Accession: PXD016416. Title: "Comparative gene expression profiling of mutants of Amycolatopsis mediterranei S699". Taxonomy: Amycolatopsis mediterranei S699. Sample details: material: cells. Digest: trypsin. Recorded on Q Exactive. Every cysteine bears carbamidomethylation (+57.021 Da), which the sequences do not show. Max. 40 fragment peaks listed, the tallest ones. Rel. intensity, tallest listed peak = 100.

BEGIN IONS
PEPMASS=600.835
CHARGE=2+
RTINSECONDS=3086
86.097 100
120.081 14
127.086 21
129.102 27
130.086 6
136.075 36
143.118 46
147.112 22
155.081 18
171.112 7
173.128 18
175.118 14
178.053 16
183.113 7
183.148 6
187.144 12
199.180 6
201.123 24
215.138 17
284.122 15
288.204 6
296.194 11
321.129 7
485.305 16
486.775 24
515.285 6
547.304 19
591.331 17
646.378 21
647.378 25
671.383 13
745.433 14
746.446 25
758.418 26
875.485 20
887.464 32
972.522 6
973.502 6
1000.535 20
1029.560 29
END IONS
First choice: VTIESWGPIAK
Estimated probability: 0.99
Mods: none
Monoisotopic mass: 1199.6550 Da
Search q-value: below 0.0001
Protein: Pyridoxamine 5'-phosphate oxidase (RAM_00765, A0A9R0NQA3)
Organism: Amycolatopsis mediterranei
Order not shown by the fragments: V1-T2, G7-A10
Assignments: 86.10 (imm L/I), 129.10 (y_1-H2O), 130.09 (y_1-NH3), 147.11 (y_1), 173.13 (a_2), 183.11 (b_2-H2O), 201.12 (b_2), 296.19 (b_3-H2O), 485.31 (y_5), 671.38 (y_6), 758.42 (y_7), 887.46 (y_8), 1000.54 (y_9)